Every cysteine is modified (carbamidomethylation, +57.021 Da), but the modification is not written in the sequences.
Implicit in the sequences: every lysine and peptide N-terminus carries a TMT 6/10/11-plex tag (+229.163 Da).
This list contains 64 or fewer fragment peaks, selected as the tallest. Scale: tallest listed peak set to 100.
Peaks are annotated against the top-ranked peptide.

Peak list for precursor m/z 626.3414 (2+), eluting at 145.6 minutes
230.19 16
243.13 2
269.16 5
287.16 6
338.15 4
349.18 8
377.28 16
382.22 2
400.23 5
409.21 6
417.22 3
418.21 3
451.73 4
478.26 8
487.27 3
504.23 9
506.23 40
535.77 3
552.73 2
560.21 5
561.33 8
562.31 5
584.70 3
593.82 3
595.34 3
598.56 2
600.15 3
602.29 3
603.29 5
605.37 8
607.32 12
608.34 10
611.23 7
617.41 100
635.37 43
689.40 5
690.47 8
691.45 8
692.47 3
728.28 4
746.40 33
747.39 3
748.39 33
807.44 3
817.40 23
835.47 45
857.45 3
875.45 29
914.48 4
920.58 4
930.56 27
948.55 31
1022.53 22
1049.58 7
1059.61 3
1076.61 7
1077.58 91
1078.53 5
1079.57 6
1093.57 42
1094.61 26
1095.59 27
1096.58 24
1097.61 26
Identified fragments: b7 at 1077.58, b5 at 835.47, b3 at 635.37, b2 at 506.23, y6 at 746.40, b4 at 748.39, b6 at 948.55, y7 at 875.45, b6-H2O at 930.56, b5-H2O at 817.40, b1 at 377.28, a3 at 607.32, y4 at 504.23, a2 at 478.26, a1 at 349.18, a7 at 1049.58, y2-NH3 at 287.16, b7 isotope at 1078.53, y3-NH3 at 400.23, a6 at 920.58, a5 at 807.44, y6 isotope at 747.39, y7-H2O at 857.45, y3 at 417.22, y4-NH3 at 487.27, b7-H2O at 1059.61
Rank 1: FEELSLER
Probability correct: 99%
Formula: C53[13C]4H91N12[15N]O18; Calculated monoisotopic mass: 1250.6710 Da; Intensity explained: 54%; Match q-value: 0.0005; From protein: Carbamoyl-phosphate synthase [ammonia], mitochondrial (Cps1, P07756); Position in protein: 1032-1039; Protein's organism: Rattus norvegicus; Peptide ends: one end was not made by the enzyme; Residues the ladder does not order: none

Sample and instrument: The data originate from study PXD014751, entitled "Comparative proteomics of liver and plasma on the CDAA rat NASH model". Organism(s): Rattus norvegicus. Experimental condition: strain: Han Wistar (RjHan:WI); time: 12 weeks on diet; diet: CDAA and CSAA animals mixed in one TMT plex. Proteins were digested with trypsin. Mass spectrometer: Orbitrap Fusion Lumos. Fragmentation method: CID. Fragments were measured at unit resolution, so match them within 0.5 m/z.